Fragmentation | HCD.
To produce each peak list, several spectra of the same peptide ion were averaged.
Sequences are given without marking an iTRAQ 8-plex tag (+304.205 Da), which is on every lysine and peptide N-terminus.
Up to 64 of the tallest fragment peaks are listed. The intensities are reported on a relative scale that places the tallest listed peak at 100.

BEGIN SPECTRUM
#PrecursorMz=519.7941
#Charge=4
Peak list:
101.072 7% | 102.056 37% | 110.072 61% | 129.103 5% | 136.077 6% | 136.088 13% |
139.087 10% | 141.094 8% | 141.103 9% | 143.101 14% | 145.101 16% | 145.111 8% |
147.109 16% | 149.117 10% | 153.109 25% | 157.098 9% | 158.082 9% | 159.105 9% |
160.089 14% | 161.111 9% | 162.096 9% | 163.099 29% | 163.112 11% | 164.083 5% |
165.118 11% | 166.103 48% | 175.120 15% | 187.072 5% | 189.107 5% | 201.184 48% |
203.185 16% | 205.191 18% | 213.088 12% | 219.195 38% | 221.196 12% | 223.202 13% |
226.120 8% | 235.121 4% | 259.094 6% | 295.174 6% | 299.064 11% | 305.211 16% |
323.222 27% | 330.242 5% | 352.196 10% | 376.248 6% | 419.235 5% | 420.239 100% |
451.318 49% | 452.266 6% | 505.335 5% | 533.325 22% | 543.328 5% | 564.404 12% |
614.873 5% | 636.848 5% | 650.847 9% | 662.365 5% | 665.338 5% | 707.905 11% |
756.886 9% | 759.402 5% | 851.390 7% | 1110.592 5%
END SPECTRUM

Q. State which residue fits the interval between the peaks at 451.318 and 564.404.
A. The spacing of 113.086 matches leucine or isoleucine (L/I), whose residue mass is 113.084.

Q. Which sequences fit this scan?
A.
1) DIEGEARPQPDIK: 0.99

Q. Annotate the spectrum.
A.
101.072 → immonium Q
102.056 → immonium E
305.211 → tag ion
420.239 → b1
451.318 → y1
505.335 → a2
533.325 → b2
564.404 → y2
614.873 → y8(2+)
650.847 → b9(2+)
662.365 → b3
707.905 → y10(2+)
756.886 → b11(2+)

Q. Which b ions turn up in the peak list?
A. b1, b2, b3, b9 and b11.

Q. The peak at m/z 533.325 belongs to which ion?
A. The peak at m/z 533.325 is b2: the first 2 residues (DI), charge 1+.

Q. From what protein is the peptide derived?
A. Energy-dependent translational throttle protein EttA (ettA, P0A9W3), residues 58 to 70.